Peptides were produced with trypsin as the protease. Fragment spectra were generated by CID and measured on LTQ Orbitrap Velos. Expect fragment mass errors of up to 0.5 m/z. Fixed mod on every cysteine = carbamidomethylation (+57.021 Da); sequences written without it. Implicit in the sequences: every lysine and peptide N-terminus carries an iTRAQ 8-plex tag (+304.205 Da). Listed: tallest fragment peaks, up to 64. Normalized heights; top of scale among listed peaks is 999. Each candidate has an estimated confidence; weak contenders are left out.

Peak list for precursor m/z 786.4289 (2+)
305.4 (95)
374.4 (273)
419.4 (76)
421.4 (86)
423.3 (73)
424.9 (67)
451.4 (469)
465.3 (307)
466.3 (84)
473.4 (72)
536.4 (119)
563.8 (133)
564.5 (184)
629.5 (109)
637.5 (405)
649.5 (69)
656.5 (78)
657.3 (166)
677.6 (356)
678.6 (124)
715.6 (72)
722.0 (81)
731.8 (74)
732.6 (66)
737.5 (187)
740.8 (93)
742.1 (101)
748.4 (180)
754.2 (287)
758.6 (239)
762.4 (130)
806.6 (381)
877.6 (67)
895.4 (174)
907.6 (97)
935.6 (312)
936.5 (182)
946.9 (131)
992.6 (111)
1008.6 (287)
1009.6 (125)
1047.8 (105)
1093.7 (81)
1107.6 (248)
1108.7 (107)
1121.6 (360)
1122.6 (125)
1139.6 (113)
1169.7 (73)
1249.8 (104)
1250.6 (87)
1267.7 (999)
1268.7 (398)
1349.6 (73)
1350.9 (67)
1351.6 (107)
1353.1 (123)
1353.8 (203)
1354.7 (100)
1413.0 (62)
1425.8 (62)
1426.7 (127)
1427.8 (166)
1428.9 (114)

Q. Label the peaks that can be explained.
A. y1 (451.4) | y3 (637.5) | y5 (895.4) | y6 (1008.6) | y7 (1107.6) | b1 (465.3) | b2 (564.5) | b3 (677.6) | b4 (806.6) | b5 (935.6) | b6 (992.6) | b7 (1121.6) | y5-H2O (877.6) | a2 (536.4) | a3 (649.5) | a7 (1093.7) | b1 M+1 (466.3) | b3 M+1 (678.6) | b5 M+1 (936.5) | y6 M+1 (1009.6) | y7 M+1 (1108.7) | b7 M+1 (1122.6)

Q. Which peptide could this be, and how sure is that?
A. CVLEEGEK, probability 99%